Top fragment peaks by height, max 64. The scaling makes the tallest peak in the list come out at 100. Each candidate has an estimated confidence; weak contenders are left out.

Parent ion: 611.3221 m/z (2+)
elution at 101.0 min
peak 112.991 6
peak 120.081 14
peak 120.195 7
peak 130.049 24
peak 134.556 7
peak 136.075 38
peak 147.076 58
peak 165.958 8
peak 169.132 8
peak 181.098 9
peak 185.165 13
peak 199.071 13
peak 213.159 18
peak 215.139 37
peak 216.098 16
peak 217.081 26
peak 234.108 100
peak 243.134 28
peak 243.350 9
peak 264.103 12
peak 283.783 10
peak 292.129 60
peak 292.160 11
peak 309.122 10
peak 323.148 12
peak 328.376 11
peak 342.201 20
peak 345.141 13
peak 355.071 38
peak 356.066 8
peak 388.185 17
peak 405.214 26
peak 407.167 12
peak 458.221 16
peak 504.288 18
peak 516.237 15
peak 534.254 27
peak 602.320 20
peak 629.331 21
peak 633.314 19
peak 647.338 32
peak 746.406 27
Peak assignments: 147.08 [y1 +Q], 234.11 [y2 +S], 243.13 [b2 +EI], 534.25 [b4 +YQ], 647.34 [b5 +I], 746.41 [b6 +V], 130.05 [y1-NH3], 216.10 [y2-H2O], 217.08 [y2-NH3], 345.14 [y3-H2O], 458.22 [y4-H2O], 388.19 [b3-H2O], 629.33 [b5-H2O], 215.14 [a2], 602.32 [precursor-H2O++], 185.17 [int IV-CO], 213.16 [int IV], 292.13 [int YQ], 342.20 [int VLE], 405.21 [int IYQ], 136.08 [Imm-Y]
ID: EIYQIVLESQ
Reliability: high, 99%
Runners-up: nothing close
Calculated monoisotopic mass: 1220.6289 Da
Mass error: +0.6 ppm
Explained intensity: 71%
Backbone bonds with an ion: 6 of 9
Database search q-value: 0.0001
Peptide ends: one end was not made by the enzyme

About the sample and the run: The sample was sourced from Staphylococcus aureus. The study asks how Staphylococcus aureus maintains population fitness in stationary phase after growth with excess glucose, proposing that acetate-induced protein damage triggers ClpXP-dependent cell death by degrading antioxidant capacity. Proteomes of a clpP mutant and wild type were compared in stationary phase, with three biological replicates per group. The protein sample was treated with trypsin for digestion. The instrument used was Orbitrap Fusion Lumos.